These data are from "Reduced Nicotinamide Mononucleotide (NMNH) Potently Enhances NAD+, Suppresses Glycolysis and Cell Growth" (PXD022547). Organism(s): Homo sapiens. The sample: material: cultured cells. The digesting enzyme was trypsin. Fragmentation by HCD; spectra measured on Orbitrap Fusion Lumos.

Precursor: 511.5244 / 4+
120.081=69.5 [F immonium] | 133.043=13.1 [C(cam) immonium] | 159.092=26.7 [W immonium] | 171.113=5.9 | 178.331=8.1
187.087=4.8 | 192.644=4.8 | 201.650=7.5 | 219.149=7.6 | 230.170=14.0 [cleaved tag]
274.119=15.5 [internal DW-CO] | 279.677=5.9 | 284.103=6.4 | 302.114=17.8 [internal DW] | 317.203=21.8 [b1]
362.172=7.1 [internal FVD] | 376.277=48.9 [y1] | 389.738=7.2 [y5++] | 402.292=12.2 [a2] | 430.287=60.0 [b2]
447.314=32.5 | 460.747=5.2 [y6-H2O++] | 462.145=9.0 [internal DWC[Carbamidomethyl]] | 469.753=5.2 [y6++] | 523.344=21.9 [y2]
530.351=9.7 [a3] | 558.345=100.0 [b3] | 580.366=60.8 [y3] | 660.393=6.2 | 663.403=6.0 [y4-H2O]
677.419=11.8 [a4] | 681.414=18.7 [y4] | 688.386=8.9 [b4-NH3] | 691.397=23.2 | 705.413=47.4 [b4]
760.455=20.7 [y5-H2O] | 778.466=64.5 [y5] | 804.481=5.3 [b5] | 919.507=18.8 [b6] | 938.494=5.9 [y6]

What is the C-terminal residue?
Residue: lysine (K).

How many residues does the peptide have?
13 residues long.

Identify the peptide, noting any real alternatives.
[TMT6plex]-SIQFVDWC[Carbamidomethyl]PTGFK[TMT6plex]
Reliability: 99%

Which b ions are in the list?
b1, b2, b3, b4, b5 and b6.

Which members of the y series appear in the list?
y1, y2, y3, y4, y5 and y6.